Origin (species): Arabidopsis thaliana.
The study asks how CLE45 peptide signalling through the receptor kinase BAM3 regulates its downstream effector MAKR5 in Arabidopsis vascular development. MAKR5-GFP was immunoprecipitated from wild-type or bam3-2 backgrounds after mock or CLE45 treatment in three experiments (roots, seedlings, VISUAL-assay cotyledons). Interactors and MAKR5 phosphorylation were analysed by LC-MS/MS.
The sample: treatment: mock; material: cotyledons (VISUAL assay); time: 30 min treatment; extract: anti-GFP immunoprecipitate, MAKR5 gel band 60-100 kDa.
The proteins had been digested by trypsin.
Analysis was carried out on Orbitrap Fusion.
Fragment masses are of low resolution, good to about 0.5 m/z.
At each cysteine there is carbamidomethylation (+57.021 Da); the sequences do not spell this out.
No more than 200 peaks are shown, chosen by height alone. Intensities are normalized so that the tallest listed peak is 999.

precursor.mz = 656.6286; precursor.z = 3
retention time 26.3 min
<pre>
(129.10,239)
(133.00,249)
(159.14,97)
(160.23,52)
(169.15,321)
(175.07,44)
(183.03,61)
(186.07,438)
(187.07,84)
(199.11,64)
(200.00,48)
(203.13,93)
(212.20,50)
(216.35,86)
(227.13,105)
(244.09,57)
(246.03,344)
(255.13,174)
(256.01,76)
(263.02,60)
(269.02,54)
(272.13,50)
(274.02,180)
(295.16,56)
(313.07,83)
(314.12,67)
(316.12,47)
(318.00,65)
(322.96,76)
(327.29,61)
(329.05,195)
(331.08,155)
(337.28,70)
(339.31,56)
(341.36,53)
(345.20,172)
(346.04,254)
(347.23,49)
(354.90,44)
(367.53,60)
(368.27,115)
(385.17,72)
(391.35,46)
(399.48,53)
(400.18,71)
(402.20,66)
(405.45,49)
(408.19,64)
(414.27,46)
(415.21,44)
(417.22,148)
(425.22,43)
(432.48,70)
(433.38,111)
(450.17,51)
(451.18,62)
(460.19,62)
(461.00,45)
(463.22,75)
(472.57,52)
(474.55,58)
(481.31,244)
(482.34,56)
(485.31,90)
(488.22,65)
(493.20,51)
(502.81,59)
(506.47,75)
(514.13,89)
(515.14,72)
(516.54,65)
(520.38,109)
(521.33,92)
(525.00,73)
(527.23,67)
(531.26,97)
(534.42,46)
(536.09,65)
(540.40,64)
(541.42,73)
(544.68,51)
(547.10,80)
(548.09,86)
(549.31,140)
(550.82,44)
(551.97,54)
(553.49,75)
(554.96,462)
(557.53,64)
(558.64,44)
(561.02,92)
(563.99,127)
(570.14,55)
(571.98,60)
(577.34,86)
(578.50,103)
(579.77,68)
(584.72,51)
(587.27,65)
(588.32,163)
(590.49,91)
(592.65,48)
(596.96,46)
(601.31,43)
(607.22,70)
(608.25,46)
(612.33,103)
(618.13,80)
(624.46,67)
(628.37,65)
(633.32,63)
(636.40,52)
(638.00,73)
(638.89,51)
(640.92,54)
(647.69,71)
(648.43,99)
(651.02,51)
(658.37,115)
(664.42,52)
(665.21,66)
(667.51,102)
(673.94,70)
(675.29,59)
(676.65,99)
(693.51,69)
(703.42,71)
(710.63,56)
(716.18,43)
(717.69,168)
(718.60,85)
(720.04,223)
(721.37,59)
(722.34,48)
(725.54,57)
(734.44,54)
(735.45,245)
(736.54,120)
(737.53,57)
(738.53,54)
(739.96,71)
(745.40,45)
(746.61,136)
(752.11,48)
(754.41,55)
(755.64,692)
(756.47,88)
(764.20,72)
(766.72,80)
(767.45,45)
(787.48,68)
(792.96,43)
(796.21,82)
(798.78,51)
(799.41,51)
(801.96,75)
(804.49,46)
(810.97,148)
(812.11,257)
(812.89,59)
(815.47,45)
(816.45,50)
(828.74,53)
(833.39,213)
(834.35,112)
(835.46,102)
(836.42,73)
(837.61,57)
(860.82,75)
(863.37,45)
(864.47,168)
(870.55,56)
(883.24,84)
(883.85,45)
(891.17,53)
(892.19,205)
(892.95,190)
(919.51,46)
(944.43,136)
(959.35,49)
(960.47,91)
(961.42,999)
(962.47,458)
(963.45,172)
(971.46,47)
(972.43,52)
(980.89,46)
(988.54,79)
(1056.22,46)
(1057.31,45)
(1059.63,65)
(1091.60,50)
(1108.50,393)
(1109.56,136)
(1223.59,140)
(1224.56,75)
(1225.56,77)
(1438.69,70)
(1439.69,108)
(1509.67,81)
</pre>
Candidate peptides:
  GQCIASQDFPESACNRK (high)
Formula: C79H126N26O29S2 | Monoisotopic mass: 1966.8625 Da | Error: +0.7 ppm
Peak identities: 129.10 y1-H2O | 186.07 b2 | 329.05 b3-NH3 | 346.04 b3 | 368.27 y6++ | 417.22 y3 | 481.31 y8++ | 554.96 y9++ | 577.34 y4 | 612.33 y10++ | 648.43 y5 | 720.04 y12++ | 735.45 y6 | 736.54 y6 isotope | 745.40 b7 | 755.64 y13++ | 812.11 y14++ | 833.39 b15++ | 864.47 y7 | 892.19 y15++ | 944.43 y8-NH3 | 961.42 y8 | 962.47 y8 isotope | 1108.50 y9 | 1109.56 y9 isotope | 1223.59 y10 | 1224.56 y10 isotope | 1438.69 y12 | 1509.67 y13